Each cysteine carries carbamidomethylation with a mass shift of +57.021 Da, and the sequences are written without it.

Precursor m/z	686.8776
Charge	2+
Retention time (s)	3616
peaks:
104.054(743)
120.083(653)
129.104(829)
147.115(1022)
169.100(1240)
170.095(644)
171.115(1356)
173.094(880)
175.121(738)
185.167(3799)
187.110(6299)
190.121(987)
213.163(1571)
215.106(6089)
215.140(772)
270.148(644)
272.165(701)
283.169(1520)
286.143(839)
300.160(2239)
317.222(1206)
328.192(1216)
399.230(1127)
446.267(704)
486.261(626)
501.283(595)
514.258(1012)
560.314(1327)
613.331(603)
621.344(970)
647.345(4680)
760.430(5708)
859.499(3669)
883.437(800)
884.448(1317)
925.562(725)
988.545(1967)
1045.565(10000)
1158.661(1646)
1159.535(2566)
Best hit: N(deam)VIGEVLSNEGLK - high
Molecular formula: C59H101N15O22 | Monoisotopic mass: 1371.7246 Da | Mass error: +11.7 ppm | Source protein: 2,3-bisphosphoglycerate-independent phosphoglycerate mutase (gpmI, A0AAW9K1F3) | Residues: 313-325 | Species: Carnobacterium maltaromaticum | Measured neutral mass: 1371.741 Da
Fragment matches:
ion	m/z
y1-H2O	129.10
y1	147.12
internal IG	171.12
internal VI-CO	185.17
a2	187.11
internal VI	213.16
b2	215.11
internal GEV	286.14
internal IGE	300.16
y3	317.22
b3	328.19
internal VIGE	399.23
y4	446.27
y9-NH3++	486.26
b5	514.26
y5	560.31
b6	613.33
y6	647.35
y7	760.43
y8	859.50
y9	988.55
y10	1045.57
y11	1158.66

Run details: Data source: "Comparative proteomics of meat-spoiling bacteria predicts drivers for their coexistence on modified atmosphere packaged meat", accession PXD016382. The sample: material: bacterial cells; medium: meat simulation medium; time: exponential growth phase. Protein digestion was performed with trypsin. Acquired on Q Exactive HF-X with HCD.